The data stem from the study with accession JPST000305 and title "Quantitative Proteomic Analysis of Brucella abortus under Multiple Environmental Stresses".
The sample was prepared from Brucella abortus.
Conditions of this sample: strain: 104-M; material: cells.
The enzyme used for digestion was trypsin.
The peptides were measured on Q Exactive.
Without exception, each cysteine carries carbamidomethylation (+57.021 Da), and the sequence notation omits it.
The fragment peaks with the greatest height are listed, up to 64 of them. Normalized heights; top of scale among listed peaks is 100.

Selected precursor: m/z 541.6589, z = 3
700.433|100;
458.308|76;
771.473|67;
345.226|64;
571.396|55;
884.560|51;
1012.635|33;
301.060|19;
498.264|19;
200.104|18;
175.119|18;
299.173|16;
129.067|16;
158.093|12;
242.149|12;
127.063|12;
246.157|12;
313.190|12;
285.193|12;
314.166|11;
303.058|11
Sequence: GAALNAIQIAELLVAR (confidence 99%)
Chemical formula: C72H127N21O21
Cleavages seen: 13 of 15
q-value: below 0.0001
Taxon: Brucella abortus
Precursor neutral mass: 1621.955 Da
Peaks accounted for: 700.433 (y6); 458.308 (y4); 771.473 (y7); 345.226 (y3); 571.396 (y5); 884.560 (y8); 1012.635 (y9); 498.264 (b6); 200.104 (b3); 175.119 (y1); 299.173 (int. ALN); 129.067 (b2); 158.093 (y1-NH3); 242.149 (int. IQ); 246.157 (y2); 313.190 (b4); 285.193 (a4)